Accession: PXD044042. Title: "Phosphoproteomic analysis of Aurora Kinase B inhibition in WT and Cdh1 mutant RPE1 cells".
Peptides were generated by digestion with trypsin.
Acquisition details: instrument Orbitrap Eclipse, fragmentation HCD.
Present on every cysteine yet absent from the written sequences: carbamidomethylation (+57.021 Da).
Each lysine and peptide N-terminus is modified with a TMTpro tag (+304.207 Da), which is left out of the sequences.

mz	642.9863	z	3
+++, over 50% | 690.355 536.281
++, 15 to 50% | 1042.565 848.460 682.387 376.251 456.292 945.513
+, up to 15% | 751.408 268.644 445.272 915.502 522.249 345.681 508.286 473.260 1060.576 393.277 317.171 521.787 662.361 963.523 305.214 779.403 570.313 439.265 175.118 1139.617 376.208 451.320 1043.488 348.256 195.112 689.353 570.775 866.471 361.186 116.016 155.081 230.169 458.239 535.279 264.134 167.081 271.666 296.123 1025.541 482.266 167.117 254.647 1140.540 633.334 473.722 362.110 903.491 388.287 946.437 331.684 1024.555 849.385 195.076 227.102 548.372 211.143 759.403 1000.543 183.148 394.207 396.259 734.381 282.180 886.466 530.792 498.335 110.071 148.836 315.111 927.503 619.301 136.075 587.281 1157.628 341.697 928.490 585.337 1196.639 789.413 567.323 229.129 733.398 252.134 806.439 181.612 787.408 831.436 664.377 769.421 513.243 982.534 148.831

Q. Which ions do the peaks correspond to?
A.
690.36: b4
536.28: b2
1042.57: y10-H3PO4
848.46: y8-H3PO4
682.39: y6
376.25: b1
456.29: y4
945.51: y9-H3PO4
751.41: y7-H3PO4
522.25: y9++
508.29: a2
473.26: y9-H3PO4++
521.79: y10-H3PO4++
662.36: a4
305.21: cleaved tag
570.31: y11-H3PO4++
439.27: y4-NH3
175.12: y1
1139.62: y11-H3PO4
376.21: y7-H3PO4++
1043.49: y9
348.26: a1
195.11: internal-PP
570.78: y10++
155.08: internal-PG
167.12: internal-PP-CO
1140.54: y10
633.33: b3
473.72: y8++
362.11: internal-PPS[Phospho]
946.44: y8
849.39: y7
227.10: internal-PE
211.14: internal-PL
183.15: internal-PL-CO
282.18: internal-PLA
315.11: internal-CPG
619.30: y11++
341.70: y6++
585.34: y5
1196.64: y12-H3PO4
567.32: y5-H2O
229.13: y2-NH3
252.13: internal-PGP
787.41: b5
664.38: y6-H2O
513.24: y9-H2O++

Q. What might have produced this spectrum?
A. {"ACPGPPPPS[Phospho]PEPLAR": 0.99}

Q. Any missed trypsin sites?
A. Zero.